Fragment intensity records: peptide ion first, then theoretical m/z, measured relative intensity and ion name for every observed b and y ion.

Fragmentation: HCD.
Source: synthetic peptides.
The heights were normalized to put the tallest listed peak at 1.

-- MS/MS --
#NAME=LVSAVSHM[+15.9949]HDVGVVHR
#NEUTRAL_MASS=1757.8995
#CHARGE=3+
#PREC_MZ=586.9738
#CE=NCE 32
         Peak           M/Z    norm. int.           Ion
-------------------------------------------------------
            1       175.119          0.12            y1
            2       213.160          0.21            b2
            3       300.192          0.03            b3
            4       312.178          0.03            y2
            5       371.229          0.03            b4
            6       411.246          0.06            y3
            7       510.315          0.01            y4
            8       533.267          0.04          y9++
            9       547.258          0.03         b10++
           10       567.336          0.12            y5
           11       596.793          0.01         b11++
           12       601.796          0.07         y10++
           13       645.312          0.25         y11++
           14       666.405          0.13            y6
           15       694.846          0.11         y12++
           16       730.365          0.11         y13++
           17       773.881          1.00         y14++
           18       781.432          0.06            y7
           19       823.415          0.11         y15++
           20       918.490          0.09            y8
           21      1065.526          0.03            y9
           22      1289.617          0.01           y11

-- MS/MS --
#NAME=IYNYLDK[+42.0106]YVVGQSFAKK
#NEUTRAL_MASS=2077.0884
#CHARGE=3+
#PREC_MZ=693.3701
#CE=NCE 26
         Peak           M/Z    norm. int.           Ion
-------------------------------------------------------
            1       147.113          0.03            y1
            2       275.208          0.02            y2
            3       277.155          0.23            b2
            4       346.245          0.02            y3
            5       383.216          0.02          y7++
            6       391.198          0.12            b3
            7       432.751          0.03          y8++
            8       493.313          0.01            y4
            9       554.261          0.03            b4
           10       580.345          0.04            y5
           11       648.869          0.04         y11++
           12       667.345          0.01            b5
           13       706.383          0.11         y12++
           14       708.404          0.02            y6
           15       762.925          0.26         y13++
           16       765.425          0.23            y7
           17       844.456          0.29         y14++
           18       864.494          0.18            y8
           19       901.478          1.00         y15++
           20       952.477          0.03            b7
           21       963.562          0.10            y9
           22       983.009          0.41         y16++
           23      1115.541          0.02            b8
           24      1126.625          0.07           y10
           25      1214.609          0.01            b9
           26      1296.731          0.03           y11
           27      1411.758          0.04           y12
           28      1524.842          0.01           y13

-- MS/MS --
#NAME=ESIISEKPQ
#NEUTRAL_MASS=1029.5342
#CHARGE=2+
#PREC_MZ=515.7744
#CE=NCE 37
         Peak           M/Z    norm. int.           Ion
-------------------------------------------------------
            1       147.076          0.08            y1
            2       217.082          0.18            b2
            3       244.129          1.00            y2
            4       330.166          0.09            b3
            5       372.224          0.18            y3
            6       443.250          0.01            b4
            7       501.267          0.07            y4
            8       588.299          0.46            y5
            9       701.383          0.18            y6
           10       814.467          0.01            y7

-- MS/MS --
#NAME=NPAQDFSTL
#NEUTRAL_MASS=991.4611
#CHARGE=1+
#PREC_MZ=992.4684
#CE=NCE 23
         Peak           M/Z    norm. int.           Ion
-------------------------------------------------------
            1       212.103          0.14            b2
            2       283.140          0.10            b3
            3       320.182          0.01            y3
            4       411.199          0.52            b4
            5       467.250          0.03            y4
            6       526.226          0.51            b5
            7       582.277          0.03            y5
            8       673.294          1.00            b6
            9       710.336          0.35            y6
           10       760.326          0.61            b7
           11       781.373          0.14            y7
           12       861.374          0.49            b8
           13       878.425          0.62            y8

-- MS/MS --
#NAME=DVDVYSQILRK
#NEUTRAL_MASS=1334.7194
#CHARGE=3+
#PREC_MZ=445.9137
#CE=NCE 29
         Peak           M/Z    norm. int.           Ion
-------------------------------------------------------
            1       147.113          0.40            y1
            2       215.103          0.64            b2
            3       303.214          0.12            y2
            4       329.224          0.05          y5++
            5       330.130          0.11            b3
            6       372.740          0.22          y6++
            7       416.298          0.23            y3
            8       454.272          0.83          y7++
            9       503.806          0.31          y8++
           10       529.382          0.24            y4
           11       561.319          1.00          y9++
           12       610.854          0.10         y10++
           13       657.441          0.34            y5
           14       744.473          0.90            y6
           15       907.536          0.68            y7

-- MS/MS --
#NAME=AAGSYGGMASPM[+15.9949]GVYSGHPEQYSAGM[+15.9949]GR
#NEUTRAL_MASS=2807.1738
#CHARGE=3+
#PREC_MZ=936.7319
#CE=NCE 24
         Peak           M/Z    norm. int.           Ion
-------------------------------------------------------
            1       143.081          0.06            b2
            2       200.103          0.04            b3
            3       287.135          0.16            b4
            4       379.169          0.03          y7++
            5       436.197          0.03            y4
            6       450.198          0.14            b5
            7       507.220          0.06            b6
            8       556.245          0.04         y10++
            9       564.241          0.07            b7
           10       594.266          0.03            y6
           11       653.286          0.06         y12++
           12       695.282          0.12            b8
           13       696.802          0.09         y13++
           14       757.330          0.03            y7
           15       766.319          0.13            b9
           16       778.333          0.19         y14++
           17       827.868          0.03         y15++
           18       849.356          0.03         b18++
           19       853.351          0.12           b10
           20       856.378          0.10         y16++
           21       885.388          0.04            y8
           22       929.896          0.03         y17++
           23       978.422          1.00         y18++
           24      1014.431          0.09            y9
           25      1021.938          0.83         y19++
           26      1057.457          0.72         y20++
           27      1111.484          0.26           y10
           28      1122.977          0.22         y21++
           29      1151.481          0.32         b23++
           30      1179.999          0.85         y23++
           31      1248.543          0.04           y11
           32      1253.529          0.04           b14
           33      1261.530          0.20         y24++
           34      1305.564          0.03           y12
           35      1333.557          0.04         y26++
           36      1392.596          0.03           y13
           37      1555.659          0.03           y14

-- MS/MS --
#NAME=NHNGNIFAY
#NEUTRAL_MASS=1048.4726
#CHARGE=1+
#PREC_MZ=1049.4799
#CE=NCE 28
         Peak           M/Z    norm. int.           Ion
-------------------------------------------------------
            1       252.109          0.56            b2
            2       366.152          0.20            b3
            3       423.173          0.11            b4
            4       537.216          0.48            b5
            5       650.300          1.00            b6
            6       797.369          0.62            b7
            7       798.378          0.09            y7
            8       868.406          0.73            b8
            9       935.437          0.15            y8

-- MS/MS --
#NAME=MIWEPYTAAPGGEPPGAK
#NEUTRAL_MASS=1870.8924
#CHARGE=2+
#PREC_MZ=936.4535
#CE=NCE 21
         Peak           M/Z    norm. int.           Ion
-------------------------------------------------------
            1       245.132          0.04            b2
            2       431.211          0.17            b3
            3       469.277          0.21            y5
            4       560.254          0.47            b4
            5       656.830          0.31         y14++
            6       721.352          0.05         y15++
            7       809.415          0.54            y9
            8       814.391          0.30         y16++
            9       820.370          0.04            b6
           10       880.452          0.20           y10
           11       921.417          0.07            b7
           12       951.489          0.12           y11
           13       992.455          0.12            b8
           14      1052.537          0.12           y12
           15      1063.492          0.23            b9
           16      1215.600          0.07           y13
           17      1312.653          1.00           y14
           18      1403.630          0.10           b13
           19      1441.696          0.11           y15
           20      1627.775          0.05           y16

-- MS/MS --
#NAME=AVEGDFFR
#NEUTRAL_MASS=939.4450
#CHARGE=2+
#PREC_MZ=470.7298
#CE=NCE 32
         Peak           M/Z    norm. int.           Ion
-------------------------------------------------------
            1       171.113          0.30            b2
            2       175.119          0.15            y1
            3       322.187          0.12            y2
            4       469.256          0.31            y3
            5       584.283          0.05            y4
            6       641.304          0.41            y5
            7       770.347          1.00            y6
            8       869.415          0.02            y7

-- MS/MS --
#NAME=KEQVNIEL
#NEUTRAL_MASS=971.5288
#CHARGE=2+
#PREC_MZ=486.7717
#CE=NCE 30
         Peak           M/Z    norm. int.           Ion
-------------------------------------------------------
            1       132.102          0.72            y1
            2       258.145          0.05            b2
            3       261.145          0.13            y2
            4       300.161          0.22          b5++
            5       356.703          0.08          b6++
            6       374.229          0.02            y3
            7       386.203          0.14            b3
            8       421.224          0.02          b7++
            9       485.272          0.22            b4
           10       599.315          0.70            b5
           11       712.399          1.00            b6
           12       841.441          0.57            b7

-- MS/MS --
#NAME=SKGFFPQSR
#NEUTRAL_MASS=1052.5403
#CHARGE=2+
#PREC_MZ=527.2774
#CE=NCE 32
         Peak           M/Z    norm. int.           Ion
-------------------------------------------------------
            1       175.119          0.03            y1
            2       216.134          0.18            b2
            3       273.156          0.03            b3
            4       420.224          0.03            b4
            5       483.761          0.08          y8++
            6       487.262          0.32            y4
            7       567.293          0.02            b5
            8       634.331          0.23            y5
            9       781.399          0.14            y6
           10       838.421          1.00            y7

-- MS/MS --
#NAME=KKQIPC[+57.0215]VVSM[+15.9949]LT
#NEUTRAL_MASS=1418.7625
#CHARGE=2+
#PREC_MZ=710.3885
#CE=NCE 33
         Peak           M/Z    norm. int.           Ion
-------------------------------------------------------
            1       120.066          0.19            y1
            2       233.150          0.30            y2
            3       257.197          0.33            b2
            4       378.215          0.06          b6++
            5       380.185          0.11            y3
            6       385.256          0.20            b3
            7       427.749          0.16          b7++
            8       467.217          0.14            y4
            9       477.284          0.19          b8++
           10       498.340          1.00            b4
           11       520.800          0.21          b9++
           12       566.285          0.05            y5
           13       594.317          0.56         b10++
           14       595.393          0.04            b5
           15       650.859          0.17         b11++
           16       755.423          0.06            b6
           17       854.492          0.27            b7
           18       922.437          0.25            y8
           19       953.560          0.39            b8
           20      1040.592          0.14            b9
           21      1187.628          0.16           b10